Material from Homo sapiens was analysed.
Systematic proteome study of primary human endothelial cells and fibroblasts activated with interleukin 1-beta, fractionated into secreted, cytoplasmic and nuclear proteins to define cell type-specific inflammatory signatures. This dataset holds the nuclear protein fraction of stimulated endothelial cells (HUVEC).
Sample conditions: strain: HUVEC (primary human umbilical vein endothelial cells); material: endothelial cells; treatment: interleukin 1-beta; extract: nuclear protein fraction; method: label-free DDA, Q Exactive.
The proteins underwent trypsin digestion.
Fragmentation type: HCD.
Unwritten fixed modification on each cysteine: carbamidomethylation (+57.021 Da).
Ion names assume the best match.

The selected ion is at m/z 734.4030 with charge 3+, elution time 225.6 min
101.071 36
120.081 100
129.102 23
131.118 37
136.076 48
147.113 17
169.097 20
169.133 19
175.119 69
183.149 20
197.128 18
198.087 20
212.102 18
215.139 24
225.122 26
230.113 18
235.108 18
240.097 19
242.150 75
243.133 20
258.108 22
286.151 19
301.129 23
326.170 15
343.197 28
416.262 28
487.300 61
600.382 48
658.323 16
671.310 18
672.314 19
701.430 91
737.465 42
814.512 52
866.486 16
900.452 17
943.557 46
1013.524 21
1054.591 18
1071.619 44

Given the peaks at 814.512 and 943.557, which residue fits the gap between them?
The separation is 129.045, consistent with glutamate (E) at residue mass 129.043.

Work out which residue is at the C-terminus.
Arginine, written R.

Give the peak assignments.
- y1, 175.119
- y3, 416.262
- y4, 487.300
- y5, 600.382
- y6, 701.430
- y7, 814.512
- y8, 943.557
- y9, 1071.619
- b2, 242.150
- b3, 343.197
- y2-NH3, 286.151
- y9-NH3, 1054.591
- b2-NH3, 225.122
- b3-NH3, 326.170
- int. PA, 169.097
- int. LT-H2O, 197.128
- int. QT-H2O, 212.102
- int. LT, 215.139
- int. QT, 230.113
- int. SF, 235.108
- int. QE-H2O, 240.097
- int. EL, 243.133
- int. QE, 258.108
- immonium Q, 101.071
- immonium F, 120.081

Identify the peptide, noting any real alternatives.
LQTPASFAQSVQELTIALQR
How sure: 99%

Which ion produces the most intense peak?
m/z 120.081 corresponds to immonium F, i.e. the immonium ion of phenylalanine.

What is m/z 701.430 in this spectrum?
m/z 701.430: y6, the last 6 residues (TIALQR), charge 1+.